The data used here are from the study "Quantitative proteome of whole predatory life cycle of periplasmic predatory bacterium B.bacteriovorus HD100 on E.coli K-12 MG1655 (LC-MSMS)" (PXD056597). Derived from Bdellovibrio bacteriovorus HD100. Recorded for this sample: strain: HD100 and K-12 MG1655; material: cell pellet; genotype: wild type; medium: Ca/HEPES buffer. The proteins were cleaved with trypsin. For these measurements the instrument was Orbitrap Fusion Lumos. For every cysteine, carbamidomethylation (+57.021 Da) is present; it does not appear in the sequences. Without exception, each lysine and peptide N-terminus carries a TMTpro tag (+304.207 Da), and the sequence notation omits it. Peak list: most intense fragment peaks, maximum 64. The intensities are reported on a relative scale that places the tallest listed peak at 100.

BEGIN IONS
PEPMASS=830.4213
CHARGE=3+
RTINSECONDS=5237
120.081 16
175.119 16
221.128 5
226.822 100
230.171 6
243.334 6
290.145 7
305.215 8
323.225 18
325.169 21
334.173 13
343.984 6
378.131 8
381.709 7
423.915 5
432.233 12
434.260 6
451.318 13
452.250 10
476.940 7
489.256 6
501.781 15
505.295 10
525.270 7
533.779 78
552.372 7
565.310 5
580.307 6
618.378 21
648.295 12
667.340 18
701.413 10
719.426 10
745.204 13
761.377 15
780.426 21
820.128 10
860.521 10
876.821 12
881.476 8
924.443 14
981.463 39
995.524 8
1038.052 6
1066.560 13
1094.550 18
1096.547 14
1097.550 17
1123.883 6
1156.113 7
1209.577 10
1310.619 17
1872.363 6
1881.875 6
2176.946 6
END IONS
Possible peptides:
1. M(ox)QSITNALTDLGYLTQEDR 99%
Modifications: oxidation on M1; Calculated monoisotopic mass: 2488.2440 Da; Precursor error: -0.8 ppm; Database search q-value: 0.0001; From protein: Cyclic nucleotide-binding domain-containing protein (Bd2098, Q6MLB6); Measured neutral mass: 2488.242 Da
Ions assigned: 175.119 (y1+), 290.145 (y2+), 648.295 (y5+), 761.377 (y6+), 924.443 (y7+), 981.463 (y8+), 1094.550 (y9+), 1209.577 (y10+), 1310.619 (y11+), 452.250 (b1+), 580.307 (b2+), 667.340 (b3+), 780.426 (b4+), 881.476 (b5+), 995.524 (b6+), 1066.560 (b7+), 334.173 (internal LGY), 305.215 (cleaved tag)